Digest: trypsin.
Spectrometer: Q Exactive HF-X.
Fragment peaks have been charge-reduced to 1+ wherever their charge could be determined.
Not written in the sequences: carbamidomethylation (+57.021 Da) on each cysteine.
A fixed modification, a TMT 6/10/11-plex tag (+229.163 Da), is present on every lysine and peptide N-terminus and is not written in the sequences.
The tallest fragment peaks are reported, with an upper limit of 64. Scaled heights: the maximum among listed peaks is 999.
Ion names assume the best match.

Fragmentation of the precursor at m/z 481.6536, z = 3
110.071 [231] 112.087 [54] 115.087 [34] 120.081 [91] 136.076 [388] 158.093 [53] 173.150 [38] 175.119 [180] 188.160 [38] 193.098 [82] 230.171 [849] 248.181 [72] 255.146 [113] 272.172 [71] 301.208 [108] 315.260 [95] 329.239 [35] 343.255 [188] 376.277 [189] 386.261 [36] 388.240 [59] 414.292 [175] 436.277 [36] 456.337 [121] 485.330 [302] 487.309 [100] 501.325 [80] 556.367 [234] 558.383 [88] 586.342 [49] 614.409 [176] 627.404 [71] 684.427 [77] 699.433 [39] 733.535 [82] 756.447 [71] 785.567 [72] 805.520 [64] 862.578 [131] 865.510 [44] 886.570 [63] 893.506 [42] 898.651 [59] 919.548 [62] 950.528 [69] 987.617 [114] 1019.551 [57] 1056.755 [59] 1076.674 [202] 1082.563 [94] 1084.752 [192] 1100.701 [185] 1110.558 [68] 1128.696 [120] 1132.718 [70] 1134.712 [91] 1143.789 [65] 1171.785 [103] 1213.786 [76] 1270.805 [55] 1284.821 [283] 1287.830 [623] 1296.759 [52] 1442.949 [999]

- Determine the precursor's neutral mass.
  1441.939 Da, where the mass equals 3 times (m/z − 1.00728).

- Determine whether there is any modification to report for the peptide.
  No modifications to list.

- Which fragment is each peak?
  y1 +R = 175.119 | y2 +P = 272.172 | y6 = 886.570 | y7 +T = 987.617 | y8 +L = 1100.701 | b1 +L = 343.255 | b2 +L = 456.337 | b4 +TG = 614.409 | b6 +IK = 1084.752 | b7 +S = 1171.785 | y1-NH3 = 158.093 | y2-NH3 = 255.146 | y4-NH3 = 699.433 | a1 = 315.260 | a6 = 1056.755 | a7 = 1143.789 | p = 1442.949 | immonium R-NH3 = 112.087 | cleaved tag = 230.171

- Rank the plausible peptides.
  {"LLTGIKSPR": "99%"}

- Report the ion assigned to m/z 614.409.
  You are looking at b4 at m/z 614.409, which corresponds to the first 4 residues (LLTG), charge 1+.

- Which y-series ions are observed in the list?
  y1, y2, y6, y7 and y8.

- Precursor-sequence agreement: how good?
  m/z (calc) = 481.6535; error = +0.2 ppm.